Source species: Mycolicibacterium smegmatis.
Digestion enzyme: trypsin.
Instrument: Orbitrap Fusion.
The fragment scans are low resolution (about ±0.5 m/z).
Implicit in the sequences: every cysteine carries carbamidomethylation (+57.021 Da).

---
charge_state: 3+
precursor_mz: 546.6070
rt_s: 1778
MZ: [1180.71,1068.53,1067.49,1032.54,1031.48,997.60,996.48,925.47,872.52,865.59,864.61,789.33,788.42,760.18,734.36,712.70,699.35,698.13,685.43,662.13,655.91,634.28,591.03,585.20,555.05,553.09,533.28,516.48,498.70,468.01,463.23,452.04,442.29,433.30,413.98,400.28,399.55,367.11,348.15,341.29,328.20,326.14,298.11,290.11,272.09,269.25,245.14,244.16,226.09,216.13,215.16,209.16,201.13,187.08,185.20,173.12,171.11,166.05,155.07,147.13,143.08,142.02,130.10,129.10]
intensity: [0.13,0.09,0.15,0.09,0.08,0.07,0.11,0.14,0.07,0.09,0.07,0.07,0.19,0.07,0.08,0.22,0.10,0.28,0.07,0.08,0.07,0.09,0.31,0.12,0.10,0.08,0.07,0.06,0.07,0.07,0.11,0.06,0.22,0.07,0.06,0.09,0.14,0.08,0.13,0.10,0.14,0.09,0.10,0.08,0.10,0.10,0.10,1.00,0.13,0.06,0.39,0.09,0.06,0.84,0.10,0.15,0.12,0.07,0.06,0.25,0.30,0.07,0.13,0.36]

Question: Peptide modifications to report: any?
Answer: None to report.

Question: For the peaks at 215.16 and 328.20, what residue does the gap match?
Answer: For a gap of 113.04, the match is leucine or isoleucine (L/I), with residue mass 113.08.

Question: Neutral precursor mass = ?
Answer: The value is 1636.799 Da, the product of (m/z − 1.00728) and 3.

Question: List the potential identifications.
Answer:
  DVLAAHCADLGRDPK (prob. 99%)

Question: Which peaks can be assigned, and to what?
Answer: y1 at 147.13; y2 at 244.16; y6 at 685.43; y9 at 1031.48; y9++ at 516.48; y10++ at 585.20; y11+++ at 413.98; y12++ at 655.91; y13++ at 712.70; b2 at 215.16; b3 at 328.20; b13++ at 698.13; y1-H2O at 129.10; y2-H2O at 226.09; a2 at 187.08; a5 at 442.29

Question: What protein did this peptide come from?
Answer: Luciferase-like protein (MSMEI_6285, I7GFT1), residues 236 to 250 (other genes whose proteins hold it: 1).